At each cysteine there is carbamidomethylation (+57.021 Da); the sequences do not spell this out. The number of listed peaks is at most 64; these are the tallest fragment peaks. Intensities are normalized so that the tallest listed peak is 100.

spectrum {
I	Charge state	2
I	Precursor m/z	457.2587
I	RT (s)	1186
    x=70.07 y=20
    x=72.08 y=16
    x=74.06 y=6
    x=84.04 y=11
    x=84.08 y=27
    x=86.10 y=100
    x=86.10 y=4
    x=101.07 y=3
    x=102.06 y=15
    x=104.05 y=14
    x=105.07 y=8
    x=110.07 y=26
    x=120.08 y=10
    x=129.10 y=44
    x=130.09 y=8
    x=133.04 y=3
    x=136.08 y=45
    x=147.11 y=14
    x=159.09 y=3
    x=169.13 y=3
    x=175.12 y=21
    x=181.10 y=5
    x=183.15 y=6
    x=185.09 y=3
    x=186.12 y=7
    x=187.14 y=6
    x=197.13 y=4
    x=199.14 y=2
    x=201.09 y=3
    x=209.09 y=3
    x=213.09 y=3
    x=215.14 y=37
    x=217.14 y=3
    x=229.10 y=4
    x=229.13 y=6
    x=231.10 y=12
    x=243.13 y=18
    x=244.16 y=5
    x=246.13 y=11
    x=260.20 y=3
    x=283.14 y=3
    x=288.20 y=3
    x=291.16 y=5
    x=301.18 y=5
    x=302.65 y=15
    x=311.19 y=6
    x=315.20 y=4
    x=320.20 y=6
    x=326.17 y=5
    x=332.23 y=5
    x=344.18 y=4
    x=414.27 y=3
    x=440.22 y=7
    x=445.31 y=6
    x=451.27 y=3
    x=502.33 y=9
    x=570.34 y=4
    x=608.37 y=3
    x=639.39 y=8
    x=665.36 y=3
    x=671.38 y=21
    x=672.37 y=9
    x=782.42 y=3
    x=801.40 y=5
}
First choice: LETLPNAR (95%)
PTMs: none; Monoisotopic mass: 912.5029 Da; Precursor error: -0.0 ppm; Explained intensity: 41%; Cleavages seen: 4 of 7
What each peak is:
70.07 imm(P)
74.06 imm(T)
84.04 imm(E-H2O)
86.10 imm(L/I)
102.06 imm(E)
175.12 y1
215.14 a2
229.13 y4 2+
243.13 b2
283.14 int. PNA
326.17 b3-H2O
344.18 b3
440.22 y4-NH3
570.34 y5
671.38 y6
782.42 y7-H2O

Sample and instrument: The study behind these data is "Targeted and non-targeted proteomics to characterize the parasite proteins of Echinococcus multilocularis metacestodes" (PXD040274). The sample analysed here came from Echinococcus multilocularis. Conditions of this sample: material: metacestode vesicle tissue; method: nanoLC C18, Q Exactive, data-dependent label-free. The sample was digested using trypsin. Fragmentation type: HCD.